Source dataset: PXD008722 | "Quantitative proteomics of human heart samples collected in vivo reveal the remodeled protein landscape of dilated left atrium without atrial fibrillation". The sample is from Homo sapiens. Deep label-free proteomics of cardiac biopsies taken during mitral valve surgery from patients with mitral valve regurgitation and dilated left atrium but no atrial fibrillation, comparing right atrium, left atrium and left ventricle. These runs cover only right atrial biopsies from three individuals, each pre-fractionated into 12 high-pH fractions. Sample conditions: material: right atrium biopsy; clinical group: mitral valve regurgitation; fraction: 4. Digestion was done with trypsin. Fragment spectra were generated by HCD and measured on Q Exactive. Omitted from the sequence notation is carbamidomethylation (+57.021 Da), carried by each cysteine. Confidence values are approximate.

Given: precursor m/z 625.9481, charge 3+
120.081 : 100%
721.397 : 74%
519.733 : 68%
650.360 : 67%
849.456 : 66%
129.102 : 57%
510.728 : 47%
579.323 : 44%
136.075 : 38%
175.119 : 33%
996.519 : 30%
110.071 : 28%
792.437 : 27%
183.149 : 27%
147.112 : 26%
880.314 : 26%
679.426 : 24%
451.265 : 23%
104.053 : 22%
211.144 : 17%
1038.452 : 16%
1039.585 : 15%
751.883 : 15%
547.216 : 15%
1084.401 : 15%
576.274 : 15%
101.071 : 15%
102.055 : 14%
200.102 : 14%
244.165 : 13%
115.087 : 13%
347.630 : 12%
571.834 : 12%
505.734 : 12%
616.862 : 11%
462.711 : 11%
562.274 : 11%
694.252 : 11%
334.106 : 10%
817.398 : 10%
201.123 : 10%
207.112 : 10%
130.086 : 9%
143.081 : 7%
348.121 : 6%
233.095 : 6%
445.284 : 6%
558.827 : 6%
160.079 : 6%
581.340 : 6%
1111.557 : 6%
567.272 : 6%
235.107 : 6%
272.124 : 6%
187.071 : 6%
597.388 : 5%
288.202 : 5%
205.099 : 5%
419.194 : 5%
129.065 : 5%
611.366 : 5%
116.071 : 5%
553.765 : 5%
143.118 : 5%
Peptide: MTDAQM(+15.99)ADFGAAAQYLR
Confidence: firm
Molecular formula: C79H122N22O27S2 | Theoretical neutral mass: 1874.8291 Da | Error: -3.5 ppm | Cleavages seen: 14 of 16 | Species: Homo sapiens | Order not shown by the fragments: M1-T2, A4-Q5
Fragment ions: imm(Q) 101.071; imm(M) 104.053; int AA-CO 115.087; imm(F) 120.081; int GA 129.065; imm(Y) 136.075; int AA 143.081; y1 175.119; int DA 187.071; int AQ 200.102; a2 205.099; b2 233.095; y2 288.202; int M(+15.99)AD 334.106; b3 348.121; y3 451.265; b5 547.216; y4 579.323; y5 650.360; b6 694.252; y6 721.397; y7 792.437; y8 849.456; b8 880.314; y9 996.519; b10 1084.401; y10 1111.557